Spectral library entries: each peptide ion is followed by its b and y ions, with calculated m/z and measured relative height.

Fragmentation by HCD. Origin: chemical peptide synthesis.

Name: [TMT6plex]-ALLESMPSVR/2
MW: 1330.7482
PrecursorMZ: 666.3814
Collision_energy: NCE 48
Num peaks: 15
175.119 87 y1
274.187 12 y2
301.207 100 b1
361.219 5 y3
414.291 77 b2
458.272 29 y4
527.375 46 b3
589.313 8 y5
656.418 62 b4
676.345 23 y6
743.450 44 b5
805.387 6 y7
874.491 7 b6
918.471 7 y8
1031.555 5 y9

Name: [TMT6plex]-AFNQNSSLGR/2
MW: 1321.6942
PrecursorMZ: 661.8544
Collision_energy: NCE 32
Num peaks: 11
175.119 100 y1
301.207 100 b1
448.276 25 b2
562.319 25 b3
633.331 25 y6
690.377 25 b4
804.420 25 b5
875.433 50 y8
978.484 50 b7
1022.501 75 y9
1148.590 50 b9

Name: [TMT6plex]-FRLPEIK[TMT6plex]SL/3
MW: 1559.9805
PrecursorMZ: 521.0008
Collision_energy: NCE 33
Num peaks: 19
132.102 9 y1
219.134 45 y2
267.173 79 b2^2
323.716 36 b3^2
372.242 6 b4^2
377.239 6 b1
436.763 91 b5^2
458.289 30 y6^2
493.305 18 b6^2
514.831 9 y7^2
533.340 9 b2
576.392 100 y3
592.882 9 y8^2
671.934 9 b7^2
689.476 64 y4
818.518 12 y5
872.519 6 b5
915.571 30 y6
1028.655 9 y7

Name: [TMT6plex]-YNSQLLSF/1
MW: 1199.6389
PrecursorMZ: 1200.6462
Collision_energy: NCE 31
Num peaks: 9
393.234 16 b1
479.286 4 y4
507.276 16 b2
594.308 22 b3
694.377 23 y6
722.367 91 b4
835.451 100 b5
948.535 63 b6
1035.567 26 b7

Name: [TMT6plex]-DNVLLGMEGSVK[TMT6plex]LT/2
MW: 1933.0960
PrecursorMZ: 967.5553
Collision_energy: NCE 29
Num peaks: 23
345.197 49 b1
459.240 29 b2
558.308 66 b3
590.407 30 y3
671.393 73 b4
689.476 6 y4
776.508 6 y5
784.477 63 b5
833.529 27 y6
841.498 19 b6
851.484 92 b12^2
908.026 100 b13^2
962.572 16 y7
972.539 12 b7
1093.612 9 y8
1101.581 13 b8
1150.634 43 y9
1245.635 5 b10
1263.718 22 y10
1344.703 4 b11
1376.802 16 y11
1475.870 3 y12
1589.913 8 y13

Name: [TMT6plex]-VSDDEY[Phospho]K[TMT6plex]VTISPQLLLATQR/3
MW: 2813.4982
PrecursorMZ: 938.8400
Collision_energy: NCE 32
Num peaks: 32
175.119 56 y1
303.178 9 y2
329.239 52 b1
404.225 15 y3
416.271 9 b2
475.262 23 y4
531.298 66 b3
588.346 24 y5
646.325 69 b4
688.331 50 b7^2
701.430 25 y6
737.865 72 b8^2
775.367 11 b5
788.389 60 b9^2
814.515 16 y7
844.931 59 b10^2
888.447 92 b11^2
1001.003 26 b13^2
1020.576 15 y15^2
1039.626 100 y9
1057.545 34 b14^2
1085.098 34 y16^2
1114.087 32 b15^2
1126.658 95 y10
1142.611 47 y17^2
1170.629 29 b16^2
1200.125 14 y18^2
1206.147 11 b17^2
1239.742 32 y11
1243.641 44 y19^2
1340.790 45 y12
1439.858 14 y13

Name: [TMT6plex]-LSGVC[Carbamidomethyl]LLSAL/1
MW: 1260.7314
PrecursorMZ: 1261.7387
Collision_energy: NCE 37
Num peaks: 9
343.254 42 b1
430.286 30 b2
487.308 63 b3
586.376 58 b4
746.407 100 b5
859.491 45 b6
972.575 23 b7
1059.607 11 b8
1130.644 2 b9

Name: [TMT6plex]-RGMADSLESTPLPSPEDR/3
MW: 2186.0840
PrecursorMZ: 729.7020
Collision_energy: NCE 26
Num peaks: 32
175.119 10 y1
290.146 10 y2
350.667 22 y6^2
380.702 41 b5^2
407.209 2 y7^2
424.218 2 b6^2
455.735 21 y8^2
480.760 8 b7^2
506.259 7 y9^2
516.241 6 y4
545.282 37 b8^2
588.798 23 b9^2
603.273 3 y5
639.321 100 b10^2
687.848 5 b11^2
700.326 72 y6
744.390 56 b12^2
760.397 3 b5
792.916 1 b13^2
813.410 6 y7
836.432 3 b14^2
910.463 76 y8
949.480 6 b16^2
960.513 2 b7
1006.993 8 b17^2
1011.511 4 y9
1089.556 4 b8
1098.543 9 y10
1176.588 3 b9
1227.585 3 y11
1277.636 9 b10
1427.701 5 y13